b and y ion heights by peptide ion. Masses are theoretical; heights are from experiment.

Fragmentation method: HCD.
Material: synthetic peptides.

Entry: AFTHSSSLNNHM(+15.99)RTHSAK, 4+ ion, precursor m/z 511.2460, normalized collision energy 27
mz 147.113, intensity 6.95, id y1
mz 218.150, intensity 1.16, id y2
mz 219.113, intensity 19.84, id b2
mz 305.182, intensity 1.88, id y3
mz 320.160, intensity 5.69, id b3
mz 328.500, intensity 1.45, id y8(3+)
mz 366.514, intensity 1.88, id y9(3+)
mz 404.528, intensity 4.31, id y10(3+)
mz 423.716, intensity 5.25, id y7(2+)
mz 442.223, intensity 1.75, id y11(3+)
mz 457.219, intensity 17.80, id b4
mz 471.233, intensity 4.90, id y12(3+)
mz 492.246, intensity 10.31, id y8(2+)
mz 500.244, intensity 7.01, id y13(3+)
mz 500.565, intensity 4.58, id b13(3+)
mz 529.255, intensity 13.07, id y14(3+)
mz 544.251, intensity 1.50, id b5
mz 549.267, intensity 15.56, id y9(2+)
mz 574.941, intensity 37.08, id y15(3+)
mz 598.776, intensity 1.54, id b11(2+)
mz 606.289, intensity 34.64, id y10(2+)
mz 608.624, intensity 80.42, id y16(3+)
mz 608.945, intensity 100.00, id b16(3+)
mz 632.624, intensity 8.80, id b17(3+)
mz 657.646, intensity 25.93, id y17(3+)
mz 662.831, intensity 9.59, id y11(2+)
mz 706.347, intensity 7.43, id y12(2+)
mz 718.315, intensity 10.32, id b7
mz 749.863, intensity 5.64, id y13(2+)
mz 750.344, intensity 4.42, id b13(2+)
mz 793.379, intensity 20.51, id y14(2+)
mz 831.400, intensity 3.10, id b8
mz 945.442, intensity 1.33, id b9

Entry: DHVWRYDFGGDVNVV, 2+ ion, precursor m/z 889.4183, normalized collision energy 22
mz 217.155, intensity 5.43, id y2
mz 253.093, intensity 9.36, id b2
mz 331.198, intensity 4.95, id y3
mz 352.162, intensity 10.17, id b3
mz 538.241, intensity 3.12, id b4
mz 659.336, intensity 3.52, id y7
mz 674.789, intensity 9.62, id b11(2+)
mz 724.323, intensity 19.45, id b12(2+)
mz 781.345, intensity 91.02, id b13(2+)
mz 830.879, intensity 100.00, id b14(2+)
mz 972.432, intensity 5.60, id b7
mz 1119.501, intensity 4.15, id b8
mz 1348.571, intensity 3.95, id b11
mz 1447.639, intensity 8.01, id b12

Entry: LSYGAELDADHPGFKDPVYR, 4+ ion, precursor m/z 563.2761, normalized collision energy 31
mz 175.119, intensity 12.71, id y1
mz 201.123, intensity 44.34, id b2
mz 267.655, intensity 14.98, id y4(2+)
mz 338.182, intensity 5.25, id y2
mz 437.251, intensity 3.81, id y3
mz 467.902, intensity 3.76, id y12(3+)
mz 491.261, intensity 2.86, id y8(2+)
mz 492.245, intensity 3.94, id b5
mz 506.244, intensity 14.10, id y13(3+)
mz 534.303, intensity 92.97, id y4
mz 539.788, intensity 34.77, id y9(2+)
mz 543.939, intensity 10.44, id y14(3+)
mz 586.953, intensity 5.27, id y15(3+)
mz 608.317, intensity 26.32, id y10(2+)
mz 610.632, intensity 6.90, id y16(3+)
mz 629.639, intensity 11.63, id y17(3+)
mz 649.330, intensity 10.58, id y5
mz 663.802, intensity 100.00, id b13(2+)
mz 665.831, intensity 11.38, id y11(2+)
mz 683.994, intensity 19.48, id y18(3+)
mz 701.349, intensity 25.81, id y12(2+)
mz 758.863, intensity 81.05, id y13(2+)
mz 777.425, intensity 6.60, id y6
mz 815.405, intensity 67.97, id y14(2+)
mz 879.926, intensity 32.79, id y15(2+)
mz 915.444, intensity 15.58, id y16(2+)
mz 924.494, intensity 3.68, id y7
mz 943.955, intensity 53.91, id y17(2+)
mz 981.515, intensity 4.13, id y8
mz 1078.568, intensity 18.93, id y9

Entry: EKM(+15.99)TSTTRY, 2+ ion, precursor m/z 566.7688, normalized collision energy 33
mz 258.145, intensity 14.33, id b2
mz 338.182, intensity 5.90, id y2
mz 405.180, intensity 12.74, id b3
mz 439.230, intensity 12.87, id y3
mz 476.232, intensity 13.92, id b8(2+)
mz 502.247, intensity 29.00, id y8(2+)
mz 540.278, intensity 24.98, id y4
mz 627.310, intensity 58.06, id y5
mz 694.308, intensity 4.24, id b6
mz 728.357, intensity 100.00, id y6
mz 875.393, intensity 80.18, id y7

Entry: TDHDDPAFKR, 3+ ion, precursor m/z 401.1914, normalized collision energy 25
mz 175.119, intensity 11.96, id y1
mz 217.082, intensity 1.81, id b2
mz 225.645, intensity 3.80, id y3(2+)
mz 303.214, intensity 4.37, id y2
mz 309.690, intensity 100.00, id y5(2+)
mz 341.127, intensity 1.94, id b6(2+)
mz 354.141, intensity 2.66, id b3
mz 424.717, intensity 2.14, id y7(2+)
mz 450.282, intensity 21.64, id y3
mz 469.168, intensity 1.96, id b4
mz 493.246, intensity 11.34, id y8(2+)
mz 521.319, intensity 15.62, id y4
mz 550.760, intensity 2.82, id y9(2+)
mz 584.195, intensity 40.06, id b5
mz 681.247, intensity 2.44, id b6

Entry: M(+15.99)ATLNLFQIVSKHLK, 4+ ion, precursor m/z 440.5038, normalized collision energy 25
mz 147.113, intensity 13.82, id y1
mz 219.080, intensity 16.98, id b2
mz 260.197, intensity 7.90, id y2
mz 320.127, intensity 9.18, id b3
mz 356.229, intensity 6.09, id y6(2+)
mz 367.226, intensity 13.18, id y9(3+)
mz 404.920, intensity 5.45, id y10(3+)
mz 412.771, intensity 23.24, id y7(2+)
mz 433.212, intensity 4.20, id b4
mz 476.801, intensity 31.74, id y8(2+)
mz 547.254, intensity 26.81, id b5
mz 550.335, intensity 100.00, id y9(2+)
mz 606.877, intensity 14.16, id y10(2+)
mz 612.383, intensity 11.65, id y5
mz 660.339, intensity 20.02, id b6
mz 663.898, intensity 5.59, id y11(2+)
mz 711.451, intensity 17.20, id y6
mz 824.535, intensity 9.85, id y7

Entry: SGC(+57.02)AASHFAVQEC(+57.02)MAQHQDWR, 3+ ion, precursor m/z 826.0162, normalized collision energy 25
mz 175.119, intensity 1.38, id y1
mz 305.091, intensity 2.56, id b3
mz 361.198, intensity 60.25, id y2
mz 371.175, intensity 1.96, id y5(2+)
mz 376.129, intensity 2.40, id b4
mz 435.204, intensity 1.78, id y6(2+)
mz 447.166, intensity 1.76, id b5
mz 470.723, intensity 1.93, id y7(2+)
mz 604.284, intensity 5.18, id y4
mz 616.258, intensity 4.95, id y9(2+)
mz 623.269, intensity 1.87, id b12(2+)
mz 671.257, intensity 2.58, id b7
mz 680.780, intensity 1.52, id y10(2+)
mz 703.285, intensity 2.05, id b13(2+)
mz 741.343, intensity 11.03, id y5
mz 744.809, intensity 5.37, id y11(2+)
mz 804.324, intensity 2.27, id b15(2+)
mz 829.862, intensity 8.44, id y13(2+)
mz 869.401, intensity 2.65, id y6
mz 889.362, intensity 2.50, id b9
mz 903.396, intensity 9.91, id y14(2+)
mz 936.882, intensity 5.40, id b17(2+)
mz 940.438, intensity 5.94, id y7
mz 971.925, intensity 18.60, id y15(2+)
mz 988.431, intensity 6.99, id b10
mz 1000.912, intensity 2.10, id b18(2+)
mz 1015.441, intensity 24.49, id y16(2+)
mz 1050.960, intensity 15.49, id y17(2+)
mz 1058.425, intensity 100.00, id b19(2+)
mz 1071.479, intensity 1.97, id y8
mz 1086.479, intensity 10.91, id y18(2+)
mz 1245.532, intensity 2.61, id b12

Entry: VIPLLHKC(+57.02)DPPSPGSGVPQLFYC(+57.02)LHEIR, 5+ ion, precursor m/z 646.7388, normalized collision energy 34
mz 175.119, intensity 21.85, id y1
mz 213.160, intensity 42.68, id b2
mz 277.656, intensity 10.89, id y4(2+)
mz 288.203, intensity 39.67, id y2
mz 310.213, intensity 5.56, id b3
mz 321.193, intensity 2.52, id b8(3+)
mz 334.198, intensity 3.09, id y5(2+)
mz 379.855, intensity 0.72, id y8(3+)
mz 414.213, intensity 12.78, id y6(2+)
mz 417.246, intensity 26.86, id y3
mz 423.297, intensity 5.94, id b4
mz 453.248, intensity 1.52, id b12(3+)
mz 492.587, intensity 100.00, id y11(3+)
mz 495.745, intensity 23.43, id y7(2+)
mz 536.381, intensity 2.72, id b5
mz 538.800, intensity 1.11, id b9(2+)
mz 554.305, intensity 41.82, id y4
mz 569.279, intensity 29.10, id y8(2+)
mz 624.986, intensity 1.83, id y16(3+)
mz 625.821, intensity 34.47, id y9(2+)
mz 667.389, intensity 19.69, id y5
mz 673.440, intensity 2.89, id b6
mz 686.347, intensity 1.41, id y18(3+)
mz 689.850, intensity 9.63, id y10(2+)
mz 718.698, intensity 1.09, id y19(3+)
mz 738.377, intensity 61.23, id y11(2+)
mz 756.406, intensity 2.12, id b14(2+)
mz 799.922, intensity 1.13, id b15(2+)
mz 810.384, intensity 3.10, id y21(3+)
mz 827.419, intensity 30.47, id y6
mz 828.432, intensity 23.89, id b16(2+)
mz 877.967, intensity 3.61, id b17(2+)
mz 888.448, intensity 1.86, id y15(2+)
mz 936.463, intensity 1.02, id y24(3+)
mz 936.975, intensity 2.02, id y16(2+)
mz 990.483, intensity 33.67, id y7
mz 1076.592, intensity 9.65, id b9
mz 1137.551, intensity 32.06, id y8
mz 1250.635, intensity 22.58, id y9
mz 1357.730, intensity 2.13, id b12
mz 1378.694, intensity 2.90, id y10
mz 1475.746, intensity 6.11, id y11

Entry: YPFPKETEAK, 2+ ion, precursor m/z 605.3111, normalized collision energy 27
mz 147.113, intensity 13.56, id y1
mz 218.150, intensity 46.12, id y2
mz 261.123, intensity 40.26, id b2
mz 347.193, intensity 0.78, id y3
mz 353.193, intensity 2.08, id y6(2+)
mz 401.719, intensity 12.70, id y7(2+)
mz 408.192, intensity 26.59, id b3
mz 448.240, intensity 6.71, id y4
mz 475.253, intensity 63.87, id y8(2+)
mz 505.245, intensity 1.88, id b4
mz 523.779, intensity 100.00, id y9(2+)
mz 532.258, intensity 3.08, id b9(2+)
mz 577.283, intensity 4.86, id y5
mz 633.340, intensity 0.79, id b5
mz 705.378, intensity 5.55, id y6
mz 762.382, intensity 3.45, id b6
mz 802.430, intensity 100.00, id y7
mz 863.430, intensity 0.90, id b7
mz 949.499, intensity 43.46, id y8
mz 992.472, intensity 32.69, id b8
mz 1046.552, intensity 8.70, id y9
mz 1063.510, intensity 14.09, id b9

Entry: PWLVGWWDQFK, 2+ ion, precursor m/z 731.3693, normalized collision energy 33
mz 147.113, intensity 4.78, id y1
mz 284.139, intensity 100.00, id b2
mz 294.181, intensity 7.65, id y2
mz 397.223, intensity 49.39, id b3
mz 422.240, intensity 10.38, id y3
mz 496.292, intensity 6.65, id b4
mz 537.267, intensity 14.98, id y4
mz 553.313, intensity 1.88, id b5
mz 723.346, intensity 19.41, id y5
mz 739.393, intensity 2.81, id b6
mz 909.425, intensity 11.58, id y6
mz 925.472, intensity 0.64, id b7
mz 966.447, intensity 53.22, id y7
mz 1040.499, intensity 1.87, id b8
mz 1065.515, intensity 41.92, id y8
mz 1168.557, intensity 0.40, id b9
mz 1178.599, intensity 38.57, id y9
mz 1364.679, intensity 7.55, id y10

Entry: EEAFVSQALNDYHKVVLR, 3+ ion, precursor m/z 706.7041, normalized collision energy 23
mz 175.119, intensity 2.20, id y1
mz 259.092, intensity 12.43, id b2
mz 330.130, intensity 9.51, id b3
mz 387.271, intensity 2.43, id y3
mz 457.782, intensity 2.42, id y7(2+)
mz 477.198, intensity 7.96, id b4
mz 515.296, intensity 3.58, id y8(2+)
mz 572.317, intensity 4.36, id y9(2+)
mz 576.266, intensity 6.27, id b5
mz 628.859, intensity 6.60, id y10(2+)
mz 664.378, intensity 15.42, id y11(2+)
mz 728.407, intensity 13.51, id y12(2+)
mz 771.923, intensity 100.00, id y13(2+)
mz 821.457, intensity 48.61, id y14(2+)
mz 894.991, intensity 15.92, id y15(2+)
mz 930.510, intensity 25.46, id y16(2+)
mz 995.031, intensity 1.85, id y17(2+)